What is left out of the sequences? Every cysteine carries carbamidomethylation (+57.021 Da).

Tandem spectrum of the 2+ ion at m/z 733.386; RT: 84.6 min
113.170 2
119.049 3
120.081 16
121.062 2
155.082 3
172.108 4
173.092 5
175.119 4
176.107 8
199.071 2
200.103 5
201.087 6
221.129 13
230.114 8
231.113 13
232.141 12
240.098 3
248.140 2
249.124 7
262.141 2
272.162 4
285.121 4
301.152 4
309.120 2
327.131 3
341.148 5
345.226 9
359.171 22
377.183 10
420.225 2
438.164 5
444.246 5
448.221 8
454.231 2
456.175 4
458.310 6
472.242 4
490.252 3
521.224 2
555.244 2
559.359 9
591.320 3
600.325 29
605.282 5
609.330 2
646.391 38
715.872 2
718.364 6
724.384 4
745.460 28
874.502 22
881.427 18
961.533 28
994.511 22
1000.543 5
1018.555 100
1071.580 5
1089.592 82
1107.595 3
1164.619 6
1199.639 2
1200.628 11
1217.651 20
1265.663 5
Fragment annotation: 120.081 (immonium F), 172.108 (internal QA-28), 175.119 (y1), 200.103 (internal QA), 221.129 (a2), 230.114 (internal TQ), 231.113 (b2-18), 232.141 (y2), 249.124 (b2), 301.152 (internal TQA), 345.226 (y3), 359.171 (b3-18), 377.183 (b3), 420.225 (a4), 448.221 (b4), 458.310 (y4), 559.359 (y5), 600.325 (y12-18^2+), 609.330 (y12^2+), 646.391 (y6), 724.384 (p-18^2+), 745.460 (y7), 874.502 (y8), 961.533 (y9), 1000.543 (y10-18), 1018.555 (y10), 1071.580 (y11-18), 1089.592 (y11), 1199.639 (y12-18), 1200.628 (y12-17), 1217.651 (y12)
Candidate: FTQAGSEVSTLLGR [secure]
PTMs: none; Elemental formula: C63H104N18O22; Bonds covered: 12 of 13; From protein: ATP synthase subunit beta (atpD, P9WPU5); Position in protein: 270-283; Observed mass: 1464.757 Da; Order not shown by the fragments: F1-T2
Likely co-fragmented peptide: AETGIIYIDEVDK (2+), giving 201.087 (b2), 262.141 (y2), 472.242 (b5), 490.252 (y4), 605.282 (y5), 718.364 (y6), 881.427 (y7), 994.511 (y8), 1107.595 (y9), 1164.619 (y10), 1265.663 (y11)

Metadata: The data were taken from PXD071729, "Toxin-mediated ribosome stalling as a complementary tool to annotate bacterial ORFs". The analysed material came from Mycobacterium tuberculosis H37Rv. Digestion: trypsin. The instrument in this experiment was Orbitrap Eclipse.